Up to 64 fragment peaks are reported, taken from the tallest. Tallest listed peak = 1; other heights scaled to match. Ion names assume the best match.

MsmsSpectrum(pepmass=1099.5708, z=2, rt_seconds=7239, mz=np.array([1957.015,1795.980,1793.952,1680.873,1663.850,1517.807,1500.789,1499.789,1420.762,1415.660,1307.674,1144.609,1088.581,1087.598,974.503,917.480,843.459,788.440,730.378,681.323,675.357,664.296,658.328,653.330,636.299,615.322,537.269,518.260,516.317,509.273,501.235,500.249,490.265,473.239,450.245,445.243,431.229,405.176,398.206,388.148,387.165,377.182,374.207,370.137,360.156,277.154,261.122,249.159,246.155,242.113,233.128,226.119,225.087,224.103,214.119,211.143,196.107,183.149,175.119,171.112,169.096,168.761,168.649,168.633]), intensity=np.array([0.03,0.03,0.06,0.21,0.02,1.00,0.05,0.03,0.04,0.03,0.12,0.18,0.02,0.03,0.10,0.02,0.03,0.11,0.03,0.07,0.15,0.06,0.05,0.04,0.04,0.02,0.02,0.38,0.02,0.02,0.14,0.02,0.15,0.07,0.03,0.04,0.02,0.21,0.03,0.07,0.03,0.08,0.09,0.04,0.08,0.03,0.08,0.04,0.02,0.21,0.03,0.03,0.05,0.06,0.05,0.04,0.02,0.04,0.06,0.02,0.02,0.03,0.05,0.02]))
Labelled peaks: 175.119 -> y1, 246.155 -> y2, 450.245 -> y4, 675.357 -> y6, 788.440 -> y7, 917.480 -> y8, 974.503 -> y9, 1144.609 -> y11, 1307.674 -> y12, 1420.762 -> y13, 1517.807 -> y14, 1680.873 -> y15, 1793.952 -> y16, 1957.015 -> y17, 242.113 -> b2, 405.176 -> b3, 518.260 -> b4, 681.323 -> b5, 658.328 -> y6-NH3, 1499.789 -> y14-H2O, 1500.789 -> y14-NH3, 1663.850 -> y15-NH3, 224.103 -> b2-H2O, 387.165 -> b3-H2O, 500.249 -> b4-H2O, 214.119 -> a2, 377.182 -> a3, 490.265 -> a4, 653.330 -> a5, 171.112 -> GL internal, 183.149 -> PL-CO internal, 211.143 -> PL internal, 226.119 -> PQ internal, 233.128 -> PY-CO internal, 249.159 -> YL-CO internal, 261.122 -> PY internal, 277.154 -> YL internal, 374.207 -> PYL internal, 431.229 -> PLYG internal, 537.269 -> PYLY internal
First choice: [Carbamidomethyl]-SPYLYPLYGLGELPQGFAR
Match confidence: fair

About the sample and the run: Organism of origin: Homo sapiens. Conditions of this sample: strain: UM-UC-3; material: cultured cells; genotype: HDAC5 overexpression (lentiviral); health: urothelial carcinoma; medium: DMEM GlutaMAX with 10% fetal calf serum. For digestion, trypsin was used. Peptides were fragmented with HCD and the spectra were recorded on Q Exactive.